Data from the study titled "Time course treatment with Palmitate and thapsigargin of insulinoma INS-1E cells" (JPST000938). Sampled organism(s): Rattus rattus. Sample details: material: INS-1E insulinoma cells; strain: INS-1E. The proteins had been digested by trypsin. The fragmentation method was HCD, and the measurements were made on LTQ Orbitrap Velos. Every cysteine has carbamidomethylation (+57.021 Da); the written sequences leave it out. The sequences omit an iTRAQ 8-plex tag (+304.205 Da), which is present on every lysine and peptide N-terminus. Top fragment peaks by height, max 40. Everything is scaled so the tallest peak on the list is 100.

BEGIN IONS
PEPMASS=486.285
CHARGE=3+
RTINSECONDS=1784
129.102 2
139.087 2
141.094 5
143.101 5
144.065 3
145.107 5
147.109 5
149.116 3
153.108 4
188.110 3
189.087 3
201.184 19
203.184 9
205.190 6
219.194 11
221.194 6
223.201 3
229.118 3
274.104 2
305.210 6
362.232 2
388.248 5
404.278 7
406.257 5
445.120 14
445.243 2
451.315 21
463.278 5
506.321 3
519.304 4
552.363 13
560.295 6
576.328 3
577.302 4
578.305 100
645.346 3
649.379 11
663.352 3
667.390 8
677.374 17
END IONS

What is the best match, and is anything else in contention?
TGDVIDTK
Conf.: high

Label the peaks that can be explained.
578.305 → b3+
451.315 → y1+
677.374 → b4+
552.363 → y2+
649.379 → y3-H2O+
667.390 → y3+
560.295 → b3-H2O+
305.210 → cleaved tag
406.257 → b1+
463.278 → b2+
229.118 → internal ID

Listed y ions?
y1, y2 and y3.

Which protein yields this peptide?
Protein FAM3C (Fam3c, Q810F4, Rattus norvegicus), residues 113 to 120.